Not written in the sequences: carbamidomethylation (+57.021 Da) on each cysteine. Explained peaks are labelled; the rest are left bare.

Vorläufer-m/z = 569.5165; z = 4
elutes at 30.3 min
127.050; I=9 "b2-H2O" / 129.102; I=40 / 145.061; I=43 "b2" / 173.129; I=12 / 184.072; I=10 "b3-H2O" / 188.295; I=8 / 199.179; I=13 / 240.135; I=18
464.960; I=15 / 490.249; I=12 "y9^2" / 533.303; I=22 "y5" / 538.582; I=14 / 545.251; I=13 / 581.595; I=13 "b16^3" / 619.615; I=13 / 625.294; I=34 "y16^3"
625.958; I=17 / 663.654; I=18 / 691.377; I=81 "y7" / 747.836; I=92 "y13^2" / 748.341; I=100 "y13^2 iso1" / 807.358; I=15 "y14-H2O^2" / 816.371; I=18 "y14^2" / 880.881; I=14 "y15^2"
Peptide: GSGSIIEHPCEECKGTGVTTR [0.90]
Modifications: only the fixed ones
Formula: C91H151N29O35S2
Calculated monoisotopic mass: 2274.0369 Da
Backbone bonds with an ion: 8 of 20
Protein: Chaperone protein DnaJ 1 (dnaJ1, P9WNV9)
Organism: Mycobacterium tuberculosis
Measured neutral mass: 2274.037 Da
Residues whose order the peaks leave open: G1-S2, G3-I5, P9-E12, C13-K14, G15-T16, G17-R21

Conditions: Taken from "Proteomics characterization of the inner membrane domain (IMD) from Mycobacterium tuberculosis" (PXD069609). Species: Mycobacterium tuberculosis TBR27. Sample conditions: material: inner membrane domain fraction; medium: Middlebrook 7H9 with OADC. Proteolytic enzyme: trypsin. Measurements were performed with Q Exactive as the instrument.